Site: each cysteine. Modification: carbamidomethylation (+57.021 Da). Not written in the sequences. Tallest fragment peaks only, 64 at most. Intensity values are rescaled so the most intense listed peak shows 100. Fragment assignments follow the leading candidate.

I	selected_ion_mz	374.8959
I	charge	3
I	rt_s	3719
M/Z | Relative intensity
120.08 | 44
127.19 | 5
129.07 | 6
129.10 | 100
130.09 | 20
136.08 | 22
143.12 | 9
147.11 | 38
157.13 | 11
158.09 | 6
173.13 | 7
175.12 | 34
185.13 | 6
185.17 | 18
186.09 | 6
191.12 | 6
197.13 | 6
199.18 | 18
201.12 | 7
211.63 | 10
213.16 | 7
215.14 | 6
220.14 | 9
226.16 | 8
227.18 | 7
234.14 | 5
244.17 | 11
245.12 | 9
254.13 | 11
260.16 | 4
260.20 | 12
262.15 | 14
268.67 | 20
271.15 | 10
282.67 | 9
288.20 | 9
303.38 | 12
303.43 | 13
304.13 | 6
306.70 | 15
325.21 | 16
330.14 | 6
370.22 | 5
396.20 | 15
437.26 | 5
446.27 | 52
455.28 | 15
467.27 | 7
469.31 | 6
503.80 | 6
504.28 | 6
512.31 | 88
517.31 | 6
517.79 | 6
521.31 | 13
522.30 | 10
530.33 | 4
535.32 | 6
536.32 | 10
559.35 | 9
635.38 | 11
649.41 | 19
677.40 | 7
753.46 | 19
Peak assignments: 175.12 y1, 262.15 y2, 446.27 y4, 559.35 y5, 753.46 y7, 455.28 y8 2+, 512.31 y9 2+, 370.22 b3, 467.27 b4, 234.14 b4 2+, 282.67 b5 2+, 677.40 b6, 158.09 y1-NH3, 245.12 y2-NH3, 503.80 y9-NH3 2+
Sequence: VNRPPLALSR
P(correct): 50%
Alternatives: VNRPPIALSR (confidence 50%)
Neutral mass: 1121.666 Da

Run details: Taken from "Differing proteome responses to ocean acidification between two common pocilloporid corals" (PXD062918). The sample was prepared from Stylophora pistillata. Proteolysis was carried out with trypsin. Peptides were fragmented with HCD.